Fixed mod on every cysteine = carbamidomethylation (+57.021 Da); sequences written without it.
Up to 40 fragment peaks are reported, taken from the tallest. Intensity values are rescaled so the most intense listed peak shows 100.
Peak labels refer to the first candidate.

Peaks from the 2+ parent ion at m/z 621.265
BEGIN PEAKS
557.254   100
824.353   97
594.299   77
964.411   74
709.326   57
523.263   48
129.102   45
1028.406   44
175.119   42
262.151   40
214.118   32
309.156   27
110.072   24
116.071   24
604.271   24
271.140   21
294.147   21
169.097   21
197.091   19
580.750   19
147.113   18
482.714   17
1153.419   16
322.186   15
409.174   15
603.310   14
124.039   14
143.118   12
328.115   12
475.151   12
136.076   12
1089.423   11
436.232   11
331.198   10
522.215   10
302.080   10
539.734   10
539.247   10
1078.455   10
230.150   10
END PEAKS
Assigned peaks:
* 175.119 = y1
* 322.186 = y2
* 436.232 = y3
* 523.263 = y4
* 594.299 = y5
* 709.326 = y6
* 824.353 = y7
* 1028.406 = y9
* 214.118 = b2
* 271.140 = b3
* 964.411 = y9-CH4SO
* 1078.455 = y10-CH4SO
* 197.091 = b2-NH3
Top candidate: VNGM(+15.99)DDASNFR (99%)
Molecular formula: C49H76N16O20S
Protein's organism: Mus musculus
Residues whose order the peaks leave open: V1-N2

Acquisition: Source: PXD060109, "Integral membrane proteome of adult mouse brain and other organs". The specimen is from Mus musculus. The sample: genotype: wild type; material: intestine; extract: integral membrane fraction (carbonate-extracted); time: adult. Digestion of the proteins employed trypsin.